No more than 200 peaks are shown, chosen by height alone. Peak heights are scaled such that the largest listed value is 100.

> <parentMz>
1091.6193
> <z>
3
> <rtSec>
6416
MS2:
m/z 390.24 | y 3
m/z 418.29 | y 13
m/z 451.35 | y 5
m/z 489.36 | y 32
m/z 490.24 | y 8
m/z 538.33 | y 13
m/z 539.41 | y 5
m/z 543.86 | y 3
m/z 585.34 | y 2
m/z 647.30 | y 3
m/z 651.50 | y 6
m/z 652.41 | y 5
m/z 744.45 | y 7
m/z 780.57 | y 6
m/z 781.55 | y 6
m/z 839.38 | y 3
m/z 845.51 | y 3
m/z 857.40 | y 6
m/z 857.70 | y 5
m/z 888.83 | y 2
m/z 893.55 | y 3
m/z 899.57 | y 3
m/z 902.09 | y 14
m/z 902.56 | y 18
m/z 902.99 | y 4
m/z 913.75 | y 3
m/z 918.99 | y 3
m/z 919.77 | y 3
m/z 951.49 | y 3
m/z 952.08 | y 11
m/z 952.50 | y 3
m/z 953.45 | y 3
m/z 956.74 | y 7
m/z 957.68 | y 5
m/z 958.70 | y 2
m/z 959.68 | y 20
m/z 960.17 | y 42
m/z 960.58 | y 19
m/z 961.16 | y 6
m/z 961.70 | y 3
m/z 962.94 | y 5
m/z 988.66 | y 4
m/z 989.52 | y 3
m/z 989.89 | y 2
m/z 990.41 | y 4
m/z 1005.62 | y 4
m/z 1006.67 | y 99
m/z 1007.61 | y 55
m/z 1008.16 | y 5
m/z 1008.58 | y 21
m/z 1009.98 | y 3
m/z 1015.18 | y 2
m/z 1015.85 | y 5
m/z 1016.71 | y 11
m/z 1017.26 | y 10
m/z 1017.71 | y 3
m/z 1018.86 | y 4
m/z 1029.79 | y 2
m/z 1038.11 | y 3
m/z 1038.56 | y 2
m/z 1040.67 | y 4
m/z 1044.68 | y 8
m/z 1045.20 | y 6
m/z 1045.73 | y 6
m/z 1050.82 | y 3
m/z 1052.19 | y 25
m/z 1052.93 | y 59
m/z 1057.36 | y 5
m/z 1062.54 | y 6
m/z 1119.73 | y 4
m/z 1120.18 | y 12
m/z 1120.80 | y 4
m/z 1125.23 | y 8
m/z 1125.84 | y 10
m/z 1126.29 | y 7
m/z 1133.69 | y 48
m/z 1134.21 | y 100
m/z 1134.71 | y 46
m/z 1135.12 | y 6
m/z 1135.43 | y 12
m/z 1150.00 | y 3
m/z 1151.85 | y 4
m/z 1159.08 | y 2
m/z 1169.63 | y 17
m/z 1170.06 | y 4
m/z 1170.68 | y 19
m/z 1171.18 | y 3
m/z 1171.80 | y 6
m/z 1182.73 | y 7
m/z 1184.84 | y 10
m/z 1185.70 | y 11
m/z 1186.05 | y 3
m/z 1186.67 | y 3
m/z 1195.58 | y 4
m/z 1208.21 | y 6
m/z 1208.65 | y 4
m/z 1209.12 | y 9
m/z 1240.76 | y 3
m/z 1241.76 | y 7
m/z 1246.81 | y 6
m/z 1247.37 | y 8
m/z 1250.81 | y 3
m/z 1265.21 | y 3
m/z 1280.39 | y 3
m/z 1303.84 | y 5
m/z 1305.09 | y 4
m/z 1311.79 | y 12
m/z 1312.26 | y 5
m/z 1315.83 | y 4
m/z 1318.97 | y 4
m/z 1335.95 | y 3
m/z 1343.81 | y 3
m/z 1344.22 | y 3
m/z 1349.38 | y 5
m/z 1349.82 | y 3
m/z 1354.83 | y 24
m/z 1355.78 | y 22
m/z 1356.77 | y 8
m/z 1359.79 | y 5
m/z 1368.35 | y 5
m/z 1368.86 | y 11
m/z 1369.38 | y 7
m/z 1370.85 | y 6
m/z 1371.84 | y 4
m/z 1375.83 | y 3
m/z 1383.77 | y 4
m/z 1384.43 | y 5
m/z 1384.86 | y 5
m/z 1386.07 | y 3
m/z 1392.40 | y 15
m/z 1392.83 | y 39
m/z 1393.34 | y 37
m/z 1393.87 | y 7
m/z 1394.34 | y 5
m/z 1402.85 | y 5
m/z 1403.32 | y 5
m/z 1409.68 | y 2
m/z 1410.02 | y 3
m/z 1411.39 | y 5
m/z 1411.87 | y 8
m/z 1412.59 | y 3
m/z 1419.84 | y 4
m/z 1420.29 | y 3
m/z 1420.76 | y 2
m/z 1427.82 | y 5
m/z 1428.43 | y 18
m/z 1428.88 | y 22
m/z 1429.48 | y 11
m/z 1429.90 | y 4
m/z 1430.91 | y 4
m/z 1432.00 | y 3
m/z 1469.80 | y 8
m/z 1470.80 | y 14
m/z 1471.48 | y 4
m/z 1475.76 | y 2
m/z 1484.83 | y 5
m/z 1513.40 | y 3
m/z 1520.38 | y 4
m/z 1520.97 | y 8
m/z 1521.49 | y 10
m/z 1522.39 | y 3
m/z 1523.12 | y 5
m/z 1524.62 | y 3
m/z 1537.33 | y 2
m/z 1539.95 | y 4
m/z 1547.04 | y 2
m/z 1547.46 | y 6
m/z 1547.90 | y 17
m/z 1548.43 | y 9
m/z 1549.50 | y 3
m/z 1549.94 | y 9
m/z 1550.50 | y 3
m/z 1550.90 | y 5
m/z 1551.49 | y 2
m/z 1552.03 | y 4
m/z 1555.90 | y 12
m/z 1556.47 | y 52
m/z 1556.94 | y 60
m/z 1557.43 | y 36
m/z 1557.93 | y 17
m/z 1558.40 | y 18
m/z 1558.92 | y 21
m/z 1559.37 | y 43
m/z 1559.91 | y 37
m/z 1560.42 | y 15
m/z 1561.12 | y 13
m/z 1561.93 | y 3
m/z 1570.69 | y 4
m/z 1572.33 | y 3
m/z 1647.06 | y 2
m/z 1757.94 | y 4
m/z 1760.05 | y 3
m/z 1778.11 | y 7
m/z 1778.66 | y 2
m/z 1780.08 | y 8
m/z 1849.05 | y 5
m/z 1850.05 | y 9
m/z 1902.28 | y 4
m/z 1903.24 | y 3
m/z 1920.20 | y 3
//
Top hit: [TMTpro]-LAPGTIVEVWK[TMTpro]DN[Deamidated]AYPEELSK[TMTpro]
Assignment confidence: toss-up, 50%
Assigned peaks: 418.29 b1, 451.35 y1, 489.36 b2, 490.24 b2 M+1, 538.33 y2, 539.41 y2 M+1, 651.50 y3, 744.45 b5, 780.57 y4, 857.70 b6, 902.09 b11^2, 952.08 y11^2, 956.74 b7, 957.68 b7 M+1, 959.68 b12^2, 1006.67 y6, 1007.61 y6 M+1, 1017.26 b13^2, 1052.93 b14^2, 1134.21 b15^2, 1169.63 y7, 1184.84 b9, 1209.12 y15^2, 1240.76 y8, 1311.79 b18^2, 1370.85 b10, 1371.84 b10 M+1, 1392.83 y19^2, 1428.43 y20^2, 1470.80 y10

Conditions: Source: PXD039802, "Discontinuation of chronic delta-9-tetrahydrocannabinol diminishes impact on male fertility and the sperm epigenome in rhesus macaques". The sample derives from Macaca mulatta. Seminal fluid proteins digested on S-Trap micro with trypsin, labelled with TMTpro 18-plex in two plexes with pooled references; 2D reversed-phase fractionation (20 fractions), 140-min LC, Orbitrap Fusion SPS-MS3. Experimental condition: run type: fraction series; material: seminal fluid; mixed conditions: pre-THC, moderate THC, heavy THC and post-discontinuation samples plus pooled reference. The digesting enzyme was trypsin. The mass spectrometer was Orbitrap Fusion. Expect fragment mass errors of up to 0.5 m/z.